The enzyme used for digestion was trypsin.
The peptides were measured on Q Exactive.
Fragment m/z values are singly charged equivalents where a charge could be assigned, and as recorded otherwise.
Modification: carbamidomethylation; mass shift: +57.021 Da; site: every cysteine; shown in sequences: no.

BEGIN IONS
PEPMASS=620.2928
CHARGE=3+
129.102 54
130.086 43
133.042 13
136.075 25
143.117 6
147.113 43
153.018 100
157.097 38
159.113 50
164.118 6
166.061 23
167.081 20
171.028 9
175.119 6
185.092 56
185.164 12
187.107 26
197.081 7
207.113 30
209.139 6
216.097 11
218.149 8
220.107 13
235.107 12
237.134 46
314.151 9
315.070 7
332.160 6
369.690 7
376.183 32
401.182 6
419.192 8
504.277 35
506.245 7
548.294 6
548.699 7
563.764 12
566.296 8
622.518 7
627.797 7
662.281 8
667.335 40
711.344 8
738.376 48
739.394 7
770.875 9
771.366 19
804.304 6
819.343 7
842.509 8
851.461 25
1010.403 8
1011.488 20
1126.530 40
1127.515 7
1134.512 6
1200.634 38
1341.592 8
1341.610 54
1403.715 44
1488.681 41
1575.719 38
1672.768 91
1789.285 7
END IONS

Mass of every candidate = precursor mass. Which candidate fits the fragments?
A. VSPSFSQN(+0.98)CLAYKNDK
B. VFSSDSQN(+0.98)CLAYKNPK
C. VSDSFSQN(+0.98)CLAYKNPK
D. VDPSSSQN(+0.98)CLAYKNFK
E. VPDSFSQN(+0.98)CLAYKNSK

A

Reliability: 99%
Labelled peaks: 129.102 y1-H2O+, 130.086 y1-NH3+, 133.042 imm(C(cam)), 136.075 imm(Y), 147.113 y1+, 157.097 internal SP-CO, 159.113 a2+, 167.081 internal SP-H2O, 185.092 internal SP, 187.107 b2+, 207.113 internal SF-CO, 216.097 internal SQ, 235.107 internal SF, 314.151 internal PSF-H2O, 332.160 internal PSF, 369.690 y6++, 376.183 y3+, 419.192 internal SPSF, 504.277 y4+, 506.245 y8++, 563.764 y9++, 627.797 y10++, 662.281 internal PSFSQN(+0.98), 667.335 y5+, 738.376 y6+, 851.461 y7+, 1011.488 y8+, 1126.530 y9+, 1341.610 y11+, 1488.681 y12+, 1575.719 y13+, 1672.768 y14+